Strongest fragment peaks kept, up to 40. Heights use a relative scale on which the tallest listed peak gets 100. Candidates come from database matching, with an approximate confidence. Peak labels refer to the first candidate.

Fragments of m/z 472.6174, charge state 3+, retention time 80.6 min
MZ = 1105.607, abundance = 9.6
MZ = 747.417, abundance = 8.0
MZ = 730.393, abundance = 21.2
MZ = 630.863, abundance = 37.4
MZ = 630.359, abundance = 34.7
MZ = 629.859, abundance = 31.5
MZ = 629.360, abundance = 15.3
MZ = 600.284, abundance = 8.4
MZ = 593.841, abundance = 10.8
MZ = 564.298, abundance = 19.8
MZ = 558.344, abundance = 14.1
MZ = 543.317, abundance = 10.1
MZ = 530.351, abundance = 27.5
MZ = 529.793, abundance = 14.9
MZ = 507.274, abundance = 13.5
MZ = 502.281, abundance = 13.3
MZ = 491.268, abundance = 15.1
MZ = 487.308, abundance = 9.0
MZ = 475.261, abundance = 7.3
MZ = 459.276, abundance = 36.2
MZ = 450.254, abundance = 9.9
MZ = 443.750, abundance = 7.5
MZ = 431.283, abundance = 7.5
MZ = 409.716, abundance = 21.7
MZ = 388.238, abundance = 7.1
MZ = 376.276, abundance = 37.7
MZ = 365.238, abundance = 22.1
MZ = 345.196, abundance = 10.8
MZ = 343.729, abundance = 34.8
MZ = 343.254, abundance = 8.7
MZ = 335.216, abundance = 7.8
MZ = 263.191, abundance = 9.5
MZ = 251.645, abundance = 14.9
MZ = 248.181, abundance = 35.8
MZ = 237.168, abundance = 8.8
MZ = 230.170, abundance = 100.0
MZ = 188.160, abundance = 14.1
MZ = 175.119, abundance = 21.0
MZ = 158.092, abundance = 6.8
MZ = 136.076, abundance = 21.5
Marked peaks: tag ion (230.170), y1 (376.276), b3 (459.276), y4^2 (343.729), y3 (530.351), b6 (730.393), b4 (558.344), y9^2 (543.317), y2^2 (237.168), y4-17^2 (335.216), a3 (431.283), b7^2 (443.750), b2 (388.238)
Top candidate: (tmt)-TGAVGDRGPK(tmt)
Match probability: 0.99
PTMs: a TMT 6/10/11-plex tag on the N-terminus and a TMT 6/10/11-plex tag on K10; Chemical formula: C55[13C]8H108N16[15N]2O18; Monoisotopic mass: 1414.8298 Da; Intensity explained: 42%; From protein: Collagen alpha-2(IV) chain (COL4A2, P08572); Residues: 1361-1370; Taxon: Homo sapiens; Cleavage: one end was not made by the enzyme; Residues whose order the peaks leave open: G5-D6

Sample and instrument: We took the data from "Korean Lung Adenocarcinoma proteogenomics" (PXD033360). The sample comes from Homo sapiens. Digestion of the proteins employed trypsin. Acquisition: HCD on Q Exactive.